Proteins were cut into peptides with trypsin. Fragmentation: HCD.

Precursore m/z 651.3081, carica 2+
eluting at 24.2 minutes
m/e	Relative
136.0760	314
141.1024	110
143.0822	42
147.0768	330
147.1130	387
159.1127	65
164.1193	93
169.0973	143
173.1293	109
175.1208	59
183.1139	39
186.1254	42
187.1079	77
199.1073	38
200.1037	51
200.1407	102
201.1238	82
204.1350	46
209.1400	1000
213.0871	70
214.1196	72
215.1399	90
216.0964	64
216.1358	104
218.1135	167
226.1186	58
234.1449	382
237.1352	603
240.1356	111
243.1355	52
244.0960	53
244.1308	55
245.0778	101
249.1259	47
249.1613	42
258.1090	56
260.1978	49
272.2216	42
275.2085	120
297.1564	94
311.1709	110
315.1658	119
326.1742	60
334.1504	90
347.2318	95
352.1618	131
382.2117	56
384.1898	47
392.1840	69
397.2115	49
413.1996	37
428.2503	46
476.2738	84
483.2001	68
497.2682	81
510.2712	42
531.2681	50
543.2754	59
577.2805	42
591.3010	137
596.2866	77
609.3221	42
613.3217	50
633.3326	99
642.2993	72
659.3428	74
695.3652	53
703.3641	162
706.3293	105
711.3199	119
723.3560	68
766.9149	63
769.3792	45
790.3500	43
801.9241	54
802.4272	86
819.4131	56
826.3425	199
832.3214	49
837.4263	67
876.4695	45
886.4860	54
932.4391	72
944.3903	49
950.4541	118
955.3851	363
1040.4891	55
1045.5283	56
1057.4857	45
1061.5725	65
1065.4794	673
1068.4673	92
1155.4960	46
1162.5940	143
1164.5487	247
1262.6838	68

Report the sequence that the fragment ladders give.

At charge 2+, a precursor m/z of 651.3081 gives a neutral mass of 1300.602 Da.

y ladder (C-terminus first), start = water + proton (19.018):
y1 147.1130: +128.0952 = K
y2 234.1449: +87.0319 = S
y3 347.2318: +113.0869 = L/I
y4 476.2738: +129.0420 = E
y5 591.3010: +115.0272 = D
y6 706.3293: +115.0283 = D
y7 819.4131: +113.0838 = L/I
y8 950.4541: +131.0410 = M
y9 1065.4794: +115.0253 = D
y10 1164.5487: +99.0693 = V
Delta mass, final y ion to intact peptide (MH+): 137.06 = H

b ladder (N-terminus first), start = proton (1.007):
b2 237.1352: +236.1279 = a mass that would fit H + V
b3 352.1618: +115.0266 = D
b4 483.2001: +131.0383 = M
b5 596.2866: +113.0865 = L/I
b6 711.3199: +115.0333 = D
b7 826.3425: +115.0226 = D
b8 955.3851: +129.0426 = E
b9 1068.4673: +113.0822 = L/I
b10 1155.4960: +87.0287 = S
Step from the final b ion to the whole peptide (MH+ - H2O): 128.10 = K

The assignment is HVDMLDDELSK, and calculation gives its mass as 1300.597 Da. Telling L from I takes more than these masses.

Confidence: 99%
Ion assignments:
147.1130: y1+
173.1293: int LS-CO
183.1139: int LS-H2O
201.1238: int LS
209.1400: a2+
215.1399: int EL-CO
216.1358: y2-H2O+
234.1449: y2+
237.1352: b2+
243.1355: int EL
245.0778: int DE
334.1504: b3-H2O+
347.2318: y3+
352.1618: b3+
476.2738: y4+
483.2001: b4+
591.3010: y5+
596.2866: b5+
642.2993: precursor-H2O++
706.3293: y6+
711.3199: b6+
819.4131: y7+
826.3425: b7+
932.4391: y8-H2O+
950.4541: y8+
955.3851: b8+
1065.4794: y9+
1068.4673: b9+
1155.4960: b10+
1164.5487: y10+